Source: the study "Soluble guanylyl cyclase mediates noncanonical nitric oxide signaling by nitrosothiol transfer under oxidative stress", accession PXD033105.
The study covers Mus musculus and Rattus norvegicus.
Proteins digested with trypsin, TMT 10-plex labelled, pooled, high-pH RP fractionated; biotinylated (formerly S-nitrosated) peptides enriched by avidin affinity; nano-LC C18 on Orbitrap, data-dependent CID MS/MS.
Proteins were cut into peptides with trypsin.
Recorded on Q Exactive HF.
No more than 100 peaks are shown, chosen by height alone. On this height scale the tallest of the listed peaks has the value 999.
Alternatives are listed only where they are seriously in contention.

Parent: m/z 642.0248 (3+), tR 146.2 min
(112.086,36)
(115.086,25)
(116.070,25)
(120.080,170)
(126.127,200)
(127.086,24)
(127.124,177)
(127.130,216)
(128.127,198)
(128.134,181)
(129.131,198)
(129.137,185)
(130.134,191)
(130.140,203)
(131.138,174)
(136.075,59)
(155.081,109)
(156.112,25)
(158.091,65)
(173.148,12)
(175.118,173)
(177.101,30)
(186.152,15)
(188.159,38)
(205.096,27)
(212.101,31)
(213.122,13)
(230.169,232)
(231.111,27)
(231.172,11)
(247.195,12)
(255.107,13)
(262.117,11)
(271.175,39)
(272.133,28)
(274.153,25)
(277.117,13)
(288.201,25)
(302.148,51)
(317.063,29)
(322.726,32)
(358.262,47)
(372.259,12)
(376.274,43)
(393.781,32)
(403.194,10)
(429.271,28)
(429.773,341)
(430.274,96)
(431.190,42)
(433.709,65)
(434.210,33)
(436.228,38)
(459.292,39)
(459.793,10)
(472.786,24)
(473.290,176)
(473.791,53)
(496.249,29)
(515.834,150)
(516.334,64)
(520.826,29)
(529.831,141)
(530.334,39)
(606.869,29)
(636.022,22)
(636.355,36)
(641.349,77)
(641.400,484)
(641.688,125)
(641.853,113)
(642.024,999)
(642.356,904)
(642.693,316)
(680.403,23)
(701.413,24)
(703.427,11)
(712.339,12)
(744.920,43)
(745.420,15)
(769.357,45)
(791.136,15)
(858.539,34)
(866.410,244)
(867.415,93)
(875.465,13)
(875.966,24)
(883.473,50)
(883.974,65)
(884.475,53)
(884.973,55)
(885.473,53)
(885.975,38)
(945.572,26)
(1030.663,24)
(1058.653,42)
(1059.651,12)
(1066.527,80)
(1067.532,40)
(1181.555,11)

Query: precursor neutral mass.
Subtract 1.00728 from the m/z and multiply the result by 3: 1923.053 Da.

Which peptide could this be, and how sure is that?
(+229.16)-K(+229.16)GVDSIPGFEFNR
P(correct): 99%

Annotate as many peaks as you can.
112.086,Imm-R-NH3
120.080,Imm-F
126.127,tag reporter
127.086,int PG-CO
127.124,tag reporter
127.130,tag reporter
128.127,tag reporter
128.134,tag reporter
129.131,tag reporter
129.137,tag reporter
130.134,tag reporter
130.140,tag reporter
131.138,tag reporter
155.081,int PG
158.091,y_1-NH3
175.118,y_1
177.101,int GF-CO
205.096,int GF
230.169,whole tag
231.172,whole tag isotope
262.117,int FN
272.133,y_2-NH3
277.117,int FE
302.148,int PGF
322.726,b_2 2+
372.259,b_3 2+
429.773,b_4 2+
430.274,b_4 2+ isotope
431.190,int PGFE
433.709,y_7 2+
434.210,y_7 2+ isotope
436.228,y_3
473.290,b_5 2+
473.791,b_5 2+ isotope
520.826,b_6-H2O 2+
529.831,b_6 2+
530.334,b_6 2+ isotope
606.869,b_8 2+
636.022,prec-H2O 3+
636.355,prec-H2O 3+ isotope
642.024,prec 3+
642.356,prec 3+ isotope
642.693,prec 3+ 2nd isotope
680.403,b_9 2+
712.339,y_5
744.920,b_10 2+
745.420,b_10 2+ isotope
769.357,y_6
858.539,b_4
866.410,y_7
867.415,y_7 isotope
945.572,b_5
1030.663,a_6
1058.653,b_6
1059.651,b_6 isotope
1066.527,y_9
1067.532,y_9 isotope
1181.555,y_10

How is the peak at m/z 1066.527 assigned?
The peak at m/z 1066.527 comes from y_9, that is, the last 9 residues (SIPGFEFNR), charge 1+.

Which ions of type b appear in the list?
b2, b3, b4, b5, b6, b8, b9 and b10.